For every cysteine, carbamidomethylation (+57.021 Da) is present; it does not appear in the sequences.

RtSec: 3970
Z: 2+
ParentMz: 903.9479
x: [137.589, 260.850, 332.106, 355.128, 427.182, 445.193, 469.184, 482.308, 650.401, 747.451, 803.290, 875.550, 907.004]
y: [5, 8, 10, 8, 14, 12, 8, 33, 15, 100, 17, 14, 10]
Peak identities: 747.451: y7 | 482.308: y4 | 803.290: b7 | 650.401: y6 | 875.550: y8 | 427.182: b4-H2O | 445.193: b4 | 332.106: b3
Putative IDs:
1. [+42.0106]-SDSLDNEEKPPAPPLR, 90%
Elemental formula: C77H123N21O29
Precursor mass error: +0.9 ppm
Share of listed intensity explained: 85%
Bonds covered: 7 of 15
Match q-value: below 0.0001
Species: Mus musculus
Neutral mass: 1805.881 Da

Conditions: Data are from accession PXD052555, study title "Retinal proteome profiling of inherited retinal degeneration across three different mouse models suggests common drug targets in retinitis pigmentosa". Sample species: Mus musculus. Experimental condition: material: retina; genotype: wild type; health: healthy; time: postnatal day 38; setting: dark rearing to postnatal day 28, then cyclic light rearing for 9 days; sex: male. The protease used was trypsin. Peptides were fragmented with HCD and the spectra were recorded on Q Exactive.